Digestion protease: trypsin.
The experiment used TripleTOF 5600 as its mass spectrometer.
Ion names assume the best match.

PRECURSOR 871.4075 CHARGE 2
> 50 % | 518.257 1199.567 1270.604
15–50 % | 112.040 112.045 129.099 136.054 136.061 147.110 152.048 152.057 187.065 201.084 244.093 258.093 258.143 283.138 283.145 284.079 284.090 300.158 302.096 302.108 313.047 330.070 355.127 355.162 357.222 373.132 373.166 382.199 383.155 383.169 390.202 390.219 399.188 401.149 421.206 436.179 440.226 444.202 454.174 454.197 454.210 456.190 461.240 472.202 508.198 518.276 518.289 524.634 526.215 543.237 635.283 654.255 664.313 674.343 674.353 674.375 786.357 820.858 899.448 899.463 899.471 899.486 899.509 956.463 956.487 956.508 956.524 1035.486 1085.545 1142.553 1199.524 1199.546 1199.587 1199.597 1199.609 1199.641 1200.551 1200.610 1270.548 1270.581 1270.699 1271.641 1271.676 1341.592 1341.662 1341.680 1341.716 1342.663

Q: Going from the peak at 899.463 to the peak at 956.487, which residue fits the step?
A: gap=57.024; residue=glycine (G); residue mass=57.021

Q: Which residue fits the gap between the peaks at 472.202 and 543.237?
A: The interval measures 71.035 and matches alanine (A), residue mass 71.037.

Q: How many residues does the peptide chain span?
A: It has 21 residues.

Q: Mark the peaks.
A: y6 = 518.257 | y15 = 1199.567 | y16 = 1270.604 | y12 = 956.487 | GGE internal = 244.093 | b3-18 = 284.090 | b3 = 302.096 | y4-17 = 373.166 | y5 = 461.240 | y8 = 674.343 | y1 = 147.110 | y2-18 = 258.143 | GPGA internal = 283.138 | b4-18 = 383.155 | y4 = 390.202 | y5-17 = 444.202 | b5-18 = 454.197 | b5 = 472.202 | b6 = 543.237 | y11 = 899.463 | y14 = 1142.553 | y17 = 1341.662 | y17 isotope = 1342.663

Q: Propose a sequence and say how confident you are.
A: EGDVAAGGEGPGAGVGAGGEK (confident, 99%)

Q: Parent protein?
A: PWI domain-containing protein (CHLRE_16g678050v5, A0A2K3CV89), residues 485 to 505.

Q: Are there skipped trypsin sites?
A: Zero missed sites.